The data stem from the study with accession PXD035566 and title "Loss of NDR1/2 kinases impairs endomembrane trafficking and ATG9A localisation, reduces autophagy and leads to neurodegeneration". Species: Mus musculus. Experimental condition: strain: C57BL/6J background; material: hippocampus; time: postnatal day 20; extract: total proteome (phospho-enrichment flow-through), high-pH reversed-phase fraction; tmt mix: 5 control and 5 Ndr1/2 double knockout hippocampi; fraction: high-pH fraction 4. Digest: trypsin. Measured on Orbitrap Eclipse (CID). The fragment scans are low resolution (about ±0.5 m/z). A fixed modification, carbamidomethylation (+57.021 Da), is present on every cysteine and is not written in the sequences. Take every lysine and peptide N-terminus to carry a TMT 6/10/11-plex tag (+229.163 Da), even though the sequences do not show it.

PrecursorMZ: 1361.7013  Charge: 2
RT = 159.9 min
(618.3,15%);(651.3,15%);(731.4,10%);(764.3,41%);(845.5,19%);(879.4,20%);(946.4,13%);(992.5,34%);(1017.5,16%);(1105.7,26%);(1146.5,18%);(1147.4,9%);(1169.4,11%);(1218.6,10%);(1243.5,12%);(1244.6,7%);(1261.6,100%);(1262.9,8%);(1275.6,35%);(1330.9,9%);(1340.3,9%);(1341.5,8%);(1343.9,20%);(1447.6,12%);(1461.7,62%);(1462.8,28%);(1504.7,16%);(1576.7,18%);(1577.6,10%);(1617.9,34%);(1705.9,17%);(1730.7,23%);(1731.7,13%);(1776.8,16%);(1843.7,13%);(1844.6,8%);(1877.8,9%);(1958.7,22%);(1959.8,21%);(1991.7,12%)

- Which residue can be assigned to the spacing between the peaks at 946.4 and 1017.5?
  The difference is 71.1, which corresponds to alanine (A), residue mass 71.0.

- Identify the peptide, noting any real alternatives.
  ATSELNTAEDWGLILDICDK
P(correct): 99%
Alternatives: none found

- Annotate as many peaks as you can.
  651.3 = y3; 764.3 = y4; 879.4 = y5; 992.5 = y6; 1105.7 = y7; 1218.6 = y8; 1275.6 = y9; 1461.7 = y10; 1576.7 = y11; 1705.9 = y12; 1776.8 = y13; 1877.8 = y14; 1991.7 = y15; 618.3 = b4; 731.4 = b5; 845.5 = b6; 946.4 = b7; 1017.5 = b8; 1146.5 = b9; 1261.6 = b10; 1447.6 = b11; 1504.7 = b12; 1617.9 = b13; 1730.7 = b14; 1843.7 = b15; 1243.5 = b10-H2O; 1147.4 = b9 13C; 1462.8 = y10 13C; 1577.6 = y11 13C; 1731.7 = b14 13C; 1844.6 = b15 13C

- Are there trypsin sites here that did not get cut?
  No.

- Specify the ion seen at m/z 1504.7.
  The ion b12 gives the peak at m/z 1504.7; it corresponds to the first 12 residues (ATSELNTAEDWG), charge 1+.

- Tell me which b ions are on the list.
  b4, b5, b6, b7, b8, b9, b10, b11, b12, b13, b14 and b15.